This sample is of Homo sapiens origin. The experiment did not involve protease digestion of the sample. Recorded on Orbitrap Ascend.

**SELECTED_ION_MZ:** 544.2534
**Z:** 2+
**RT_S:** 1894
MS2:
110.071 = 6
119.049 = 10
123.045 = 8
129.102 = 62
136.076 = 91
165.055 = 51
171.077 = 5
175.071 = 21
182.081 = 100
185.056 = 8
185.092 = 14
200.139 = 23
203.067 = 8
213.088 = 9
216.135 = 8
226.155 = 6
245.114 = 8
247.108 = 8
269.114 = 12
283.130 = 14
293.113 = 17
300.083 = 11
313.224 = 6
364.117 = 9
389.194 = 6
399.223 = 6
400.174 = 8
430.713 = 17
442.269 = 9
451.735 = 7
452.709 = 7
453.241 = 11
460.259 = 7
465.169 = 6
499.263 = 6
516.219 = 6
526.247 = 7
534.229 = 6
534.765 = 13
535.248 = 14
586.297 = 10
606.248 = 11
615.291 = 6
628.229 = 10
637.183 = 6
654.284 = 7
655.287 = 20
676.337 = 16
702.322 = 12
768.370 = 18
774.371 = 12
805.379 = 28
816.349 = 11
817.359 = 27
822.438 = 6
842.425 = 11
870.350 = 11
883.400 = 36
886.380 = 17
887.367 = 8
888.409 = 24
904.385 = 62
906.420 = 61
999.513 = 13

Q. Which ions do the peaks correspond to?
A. 182.081 is y1 +Y, 283.130 is y2 +T, 200.139 is b2 +AK, 313.224 is b3 +L, 442.269 is b4 +E, 676.337 is b6 +SM[+15.9949], 805.379 is b7 +E, 906.420 is b8 +T, 628.229 is y5-H2O, 870.350 is y7-H2O, 842.425 is b8-CH4SO, 888.409 is b8-H2O, 535.248 is parent-H2O 2+, 364.117 is internal-ESM[+15.9949], 465.169 is internal-SM[+15.9949]ET, 136.076 is imm(Y)

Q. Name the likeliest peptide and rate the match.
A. AKLESM[+15.9949]ETY (prob. 99%)